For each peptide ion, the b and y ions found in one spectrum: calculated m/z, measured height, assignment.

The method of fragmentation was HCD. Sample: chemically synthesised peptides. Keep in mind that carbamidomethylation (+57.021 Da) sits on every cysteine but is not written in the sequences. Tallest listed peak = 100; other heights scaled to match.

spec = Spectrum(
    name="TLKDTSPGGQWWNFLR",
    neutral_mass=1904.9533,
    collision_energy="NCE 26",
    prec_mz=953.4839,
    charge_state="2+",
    data={458.261: (23, "b4"), 559.309: (15, "b5"), 646.341: (38, "b6"), 846.418: (85, "y14²⁺"), 921.473: (23, "y6"), 1163.574: (8, "y9"), 1260.627: (100, "y10"), 1347.659: (23, "y11"), 1448.707: (15, "y12"), 1563.734: (15, "y13")}
)

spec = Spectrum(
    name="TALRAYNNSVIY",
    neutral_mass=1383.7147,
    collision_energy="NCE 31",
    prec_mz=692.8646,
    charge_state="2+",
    data={173.092: (6, "b2"), 182.081: (15, "y1"), 286.176: (1, "b3"), 295.165: (51, "y2"), 395.714: (3, "b7²⁺"), 442.277: (4, "b4"), 452.735: (12, "b8²⁺"), 496.251: (32, "b9²⁺"), 513.314: (2, "b5"), 545.786: (3, "b10²⁺"), 676.378: (7, "b6"), 790.421: (11, "b7"), 904.464: (7, "b8"), 991.496: (35, "b9"), 1090.564: (100, "b10"), 1203.648: (7, "b11"), 1212.637: (1, "y10")}
)

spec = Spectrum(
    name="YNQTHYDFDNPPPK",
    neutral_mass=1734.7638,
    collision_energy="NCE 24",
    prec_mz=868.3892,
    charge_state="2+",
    data={341.218: (50, "y3"), 438.271: (100, "y4"), 552.314: (50, "y5"), 615.283: (25, "y10²⁺"), 729.836: (25, "y12²⁺"), 786.857: (50, "y13²⁺"), 929.436: (25, "y8"), 1092.500: (75, "y9"), 1184.464: (75, "b9"), 1229.559: (75, "y10"), 1298.507: (75, "b10"), 1330.606: (25, "y11"), 1395.560: (25, "b11")}
)

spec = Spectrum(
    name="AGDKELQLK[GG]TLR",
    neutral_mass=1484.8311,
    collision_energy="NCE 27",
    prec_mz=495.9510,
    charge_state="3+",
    data={129.066: (12, "b2"), 175.119: (22, "y1"), 288.203: (21, "y2"), 307.661: (5, "b6²⁺"), 316.198: (18, "y4²⁺"), 371.690: (23, "b7²⁺"), 372.188: (13, "b4"), 372.740: (34, "y5²⁺"), 389.251: (99, "y3"), 436.769: (5, "y6²⁺"), 501.230: (14, "b5"), 549.301: (42, "b9²⁺"), 599.825: (6, "b10²⁺"), 614.314: (50, "b6"), 621.880: (16, "y9²⁺"), 631.389: (100, "y4"), 679.394: (34, "y10²⁺"), 707.904: (66, "y11²⁺"), 742.373: (57, "b7"), 744.473: (64, "y5"), 855.457: (29, "b8")}
)

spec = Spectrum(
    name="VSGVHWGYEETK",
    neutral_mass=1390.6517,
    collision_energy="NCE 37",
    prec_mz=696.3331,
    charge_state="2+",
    data={147.113: (62, "y1"), 187.108: (20, "b2"), 244.129: (34, "b3"), 248.160: (100, "y2"), 343.198: (7, "b4"), 377.203: (19, "y3"), 480.257: (51, "b5"), 506.246: (17, "y4"), 525.238: (38, "y8²⁺"), 574.772: (2, "y9²⁺"), 603.283: (3, "y10²⁺"), 646.799: (14, "y11²⁺"), 666.336: (24, "b6"), 669.309: (14, "y5"), 723.357: (17, "b7"), 726.330: (75, "y6"), 886.421: (14, "b8"), 912.410: (73, "y7"), 1015.463: (18, "b9"), 1049.469: (33, "y8"), 1144.506: (10, "b10"), 1148.537: (2, "y9"), 1205.559: (4, "y10"), 1245.553: (2, "b11"), 1292.591: (4, "y11")}
)

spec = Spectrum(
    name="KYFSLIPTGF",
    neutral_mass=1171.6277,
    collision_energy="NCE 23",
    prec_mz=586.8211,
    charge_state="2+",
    data={166.086: (25, "y1"), 223.108: (16, "y2"), 324.155: (5, "y3"), 421.208: (100, "y4"), 439.234: (3, "b3"), 534.292: (13, "y5"), 639.350: (14, "b5"), 734.408: (6, "y7"), 752.434: (98, "b6"), 950.535: (16, "b8"), 1007.556: (15, "b9")}
)

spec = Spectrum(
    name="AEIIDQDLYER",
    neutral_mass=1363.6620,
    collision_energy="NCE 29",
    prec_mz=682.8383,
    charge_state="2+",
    data={175.119: (9, "y1"), 201.087: (72, "b2"), 304.162: (7, "y2"), 314.171: (51, "b3"), 427.255: (4, "b4"), 467.225: (14, "y3"), 526.256: (2, "y8²⁺"), 542.282: (2, "b5"), 580.309: (18, "y4"), 582.798: (4, "y9²⁺"), 695.336: (18, "y5"), 785.368: (1, "b7"), 823.394: (30, "y6"), 938.421: (100, "y7"), 1051.505: (69, "y8"), 1164.589: (19, "y9")}
)

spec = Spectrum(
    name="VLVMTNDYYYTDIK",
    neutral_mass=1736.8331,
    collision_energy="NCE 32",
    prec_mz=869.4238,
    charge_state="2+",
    data={147.113: (6, "y1"), 213.160: (100, "b2"), 260.197: (13, "y2"), 312.228: (28, "b3"), 375.224: (7, "y3"), 443.269: (1, "b4"), 476.271: (16, "y4"), 639.335: (21, "y5"), 802.398: (17, "y6"), 965.461: (13, "y7"), 1080.488: (9, "y8"), 1194.531: (14, "y9"), 1295.579: (25, "y10"), 1426.620: (19, "y11"), 1525.688: (10, "y12")}
)

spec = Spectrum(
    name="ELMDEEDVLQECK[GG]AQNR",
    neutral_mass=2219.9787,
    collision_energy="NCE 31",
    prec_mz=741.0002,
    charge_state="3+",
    data={175.119: (23, "y1"), 243.134: (76, "b2"), 289.162: (35, "y2"), 365.701: (7, "y5²⁺"), 374.174: (4, "b3"), 417.220: (45, "y3"), 445.717: (9, "y6²⁺"), 488.258: (79, "y4"), 510.238: (7, "y7²⁺"), 574.267: (18, "y8²⁺"), 618.244: (4, "b5"), 630.809: (36, "y9²⁺"), 680.344: (16, "y10²⁺"), 730.395: (36, "y5"), 737.857: (21, "y11²⁺"), 802.378: (26, "y12²⁺"), 862.313: (6, "b7"), 866.900: (16, "y13²⁺"), 890.426: (76, "y6"), 924.413: (34, "y14²⁺"), 961.382: (6, "b8"), 989.933: (20, "y15²⁺"), 1019.469: (100, "y7"), 1147.527: (91, "y8"), 1260.611: (59, "y9"), 1359.680: (8, "y10"), 1474.707: (8, "y11")}
)

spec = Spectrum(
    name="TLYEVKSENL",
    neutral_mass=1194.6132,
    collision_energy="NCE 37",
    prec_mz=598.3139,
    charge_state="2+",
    data={132.102: (15, "y1"), 215.139: (100, "b2"), 246.145: (20, "y2"), 375.187: (2, "y3"), 378.202: (11, "b3"), 462.219: (6, "y4"), 507.245: (15, "b4"), 590.314: (79, "y5"), 606.313: (3, "b5"), 689.383: (45, "y6"), 818.425: (23, "y7"), 821.440: (3, "b7"), 981.489: (23, "y8")}
)

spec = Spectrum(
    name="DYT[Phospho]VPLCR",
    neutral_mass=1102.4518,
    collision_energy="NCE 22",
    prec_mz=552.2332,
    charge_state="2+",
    data={175.119: (2, "y1"), 273.147: (7, "y4²⁺"), 279.098: (11, "b2"), 335.150: (1, "y2"), 448.234: (1, "y3"), 460.112: (12, "b3"), 545.286: (100, "y4"), 559.180: (5, "b4"), 644.355: (9, "y5"), 825.369: (12, "y6")}
)

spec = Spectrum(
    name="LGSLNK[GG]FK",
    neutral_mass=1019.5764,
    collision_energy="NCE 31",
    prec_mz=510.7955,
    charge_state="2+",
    data={147.113: (18, "y1"), 171.113: (29, "b2"), 258.145: (19, "b3"), 294.181: (17, "y2"), 382.227: (4, "y5²⁺"), 425.743: (5, "y6²⁺"), 485.272: (2, "b5"), 536.319: (23, "y3"), 650.362: (64, "y4"), 727.410: (3, "b6"), 763.446: (23, "y5"), 850.478: (49, "y6"), 874.478: (2, "b7"), 907.500: (100, "y7")}
)